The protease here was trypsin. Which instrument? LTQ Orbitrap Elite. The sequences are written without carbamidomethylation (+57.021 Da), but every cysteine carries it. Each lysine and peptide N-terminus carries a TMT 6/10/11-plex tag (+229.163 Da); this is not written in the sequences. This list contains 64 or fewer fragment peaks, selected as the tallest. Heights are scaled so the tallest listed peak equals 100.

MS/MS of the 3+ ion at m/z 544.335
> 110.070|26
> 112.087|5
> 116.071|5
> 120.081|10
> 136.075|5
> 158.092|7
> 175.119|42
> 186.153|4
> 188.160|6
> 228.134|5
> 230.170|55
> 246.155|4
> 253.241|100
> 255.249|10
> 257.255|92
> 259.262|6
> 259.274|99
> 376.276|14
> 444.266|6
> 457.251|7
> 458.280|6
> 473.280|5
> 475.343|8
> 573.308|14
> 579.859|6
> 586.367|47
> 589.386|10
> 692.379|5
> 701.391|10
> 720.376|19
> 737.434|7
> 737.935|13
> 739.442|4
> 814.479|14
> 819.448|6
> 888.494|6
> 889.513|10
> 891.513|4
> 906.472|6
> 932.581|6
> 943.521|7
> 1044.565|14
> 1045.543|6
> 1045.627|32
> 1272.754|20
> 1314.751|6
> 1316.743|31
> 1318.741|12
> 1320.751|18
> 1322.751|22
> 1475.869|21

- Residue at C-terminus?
  R, that is, arginine.

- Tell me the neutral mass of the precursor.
  The value is 1629.983 Da, the product of (m/z − 1.00728) and 3.

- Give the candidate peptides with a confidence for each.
  KTEIDINLAR
Confidence in the match: 99%

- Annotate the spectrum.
  230.170 (cleaved tag), 586.367 (y5), 175.119 (y1), 1045.627 (b5), 1272.754 (b7), 814.479 (y7), 1044.565 (y9), 701.391 (y6), 158.092 (y1-NH3), 943.521 (y8), 579.859 (b6++), 473.280 (y4), 112.087 (imm. R-NH3), 246.155 (y2)
Probably mixed in: VDEFVSHNVK (3+), giving 376.276 (y1), 444.266 (b2), 475.343 (y2), 573.308 (b3), 589.386 (y3), 720.376 (b4), 819.448 (b5), 906.472 (b6)